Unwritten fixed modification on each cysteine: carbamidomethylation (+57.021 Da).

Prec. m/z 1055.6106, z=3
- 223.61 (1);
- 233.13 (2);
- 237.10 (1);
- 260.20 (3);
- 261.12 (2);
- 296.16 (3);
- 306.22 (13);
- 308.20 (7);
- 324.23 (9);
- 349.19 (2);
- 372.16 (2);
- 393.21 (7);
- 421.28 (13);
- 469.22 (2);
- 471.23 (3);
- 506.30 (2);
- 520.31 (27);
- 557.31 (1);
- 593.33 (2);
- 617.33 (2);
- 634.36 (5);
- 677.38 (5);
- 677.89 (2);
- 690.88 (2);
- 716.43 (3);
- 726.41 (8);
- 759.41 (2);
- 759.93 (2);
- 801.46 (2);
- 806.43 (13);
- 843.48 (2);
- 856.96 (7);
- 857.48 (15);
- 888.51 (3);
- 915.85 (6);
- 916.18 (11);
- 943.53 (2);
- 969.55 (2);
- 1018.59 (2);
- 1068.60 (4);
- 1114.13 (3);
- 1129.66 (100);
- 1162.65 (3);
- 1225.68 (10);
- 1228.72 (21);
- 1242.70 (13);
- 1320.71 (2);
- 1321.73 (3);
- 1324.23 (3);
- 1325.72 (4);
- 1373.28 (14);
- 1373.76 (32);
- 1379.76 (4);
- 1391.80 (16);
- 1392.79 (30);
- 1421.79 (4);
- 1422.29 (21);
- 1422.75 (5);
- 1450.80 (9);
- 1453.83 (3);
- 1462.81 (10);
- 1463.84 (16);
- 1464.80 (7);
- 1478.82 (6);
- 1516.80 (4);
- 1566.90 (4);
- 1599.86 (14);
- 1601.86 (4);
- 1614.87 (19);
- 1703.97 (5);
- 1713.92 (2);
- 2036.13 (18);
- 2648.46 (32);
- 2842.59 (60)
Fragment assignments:
- 260.20: y2 +LK
- 520.31: y4 +PY
- 634.36: y5 +N
- 806.43: y7 +TA
- 1129.66: y10 +PLI
- 1228.72: y11 +V
- 1391.80: y12 +Y
- 1462.81: y13 +A
- 1599.86: y14 +H
- 1324.23: y25^2+
- 324.23: b3 +IPL
- 421.28: b4 +P
- 716.43: b7 +PPT
- 1068.60: b11
- 2036.13: b20
- 1018.59: b20^2+
- 617.33: y5-NH3
- 1373.76: y12-H2O
- 306.22: b3-H2O
- 233.13: int. PY-CO
- 261.12: int. PY
- 296.16: int. PPT
- 308.20: int. PLP
- 372.16: int. HAY
- 393.21: int. PPPT
- 471.23: int. HAYV
Sequence: IPLPPPTPPSALLSALHAYVPLITANPYLK 0.90
Modifications: none
Elemental formula: C153H242N34O38
Monoisotopic mass: 3163.8049 Da
Mass error: +1.6 ppm
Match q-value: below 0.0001
From protein: DUF7053 domain-containing protein (SMACR_08564, A0A8S8ZQK7)
Location: 13-42
Neutral mass: 3163.810 Da

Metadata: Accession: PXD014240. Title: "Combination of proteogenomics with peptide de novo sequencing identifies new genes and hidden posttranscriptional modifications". The sample was prepared from Sordaria macrospora. Conditions of this sample: strain: R19027 (wild type); genotype: wild type; genome: PRJNA391581; material: mycelium; time: 7 days; medium: BMM liquid medium; method: trypsin digestion, pH 8. Protease used: trypsin.